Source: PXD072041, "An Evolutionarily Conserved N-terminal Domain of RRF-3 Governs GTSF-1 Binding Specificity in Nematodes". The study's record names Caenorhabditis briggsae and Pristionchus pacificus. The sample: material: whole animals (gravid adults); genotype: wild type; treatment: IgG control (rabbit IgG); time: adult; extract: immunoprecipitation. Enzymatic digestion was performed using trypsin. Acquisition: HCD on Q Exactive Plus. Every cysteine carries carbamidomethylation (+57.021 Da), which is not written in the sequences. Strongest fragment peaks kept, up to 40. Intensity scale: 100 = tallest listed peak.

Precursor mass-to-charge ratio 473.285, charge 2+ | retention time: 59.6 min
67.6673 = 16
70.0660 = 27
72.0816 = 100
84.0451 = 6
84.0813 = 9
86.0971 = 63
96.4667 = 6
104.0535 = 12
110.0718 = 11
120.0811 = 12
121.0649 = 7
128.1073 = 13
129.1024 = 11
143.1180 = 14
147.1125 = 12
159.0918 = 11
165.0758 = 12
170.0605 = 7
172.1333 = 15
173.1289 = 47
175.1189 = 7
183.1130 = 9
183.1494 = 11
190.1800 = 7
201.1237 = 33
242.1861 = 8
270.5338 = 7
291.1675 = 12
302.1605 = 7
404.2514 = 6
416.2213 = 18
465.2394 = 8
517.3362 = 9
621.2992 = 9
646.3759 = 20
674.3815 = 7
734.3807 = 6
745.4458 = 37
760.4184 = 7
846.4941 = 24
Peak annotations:
147.1125 → y1 +K
291.1675 → y3 +GS
404.2514 → y4 +I
517.3362 → y5 +L
646.3759 → y6 +E
745.4458 → y7 +V
846.4941 → y8 +T
201.1237 → b2 +VT
129.1024 → y1-H2O
183.1130 → b2-H2O
173.1289 → a2
72.0816 → immonium V
84.0451 → immonium E-H2O
84.0813 → immonium K-NH3
86.0971 → immonium L/I
Peptide: VTVELIGSK, 99%
Modified residues: none
Molecular formula: C42H76N10O14
Calculated monoisotopic mass: 944.5542 Da
Intensity explained: 60%
Bonds covered: 7 of 8
Organism: Pristionchus pacificus
Order not fixed by the main ion series: G7-S8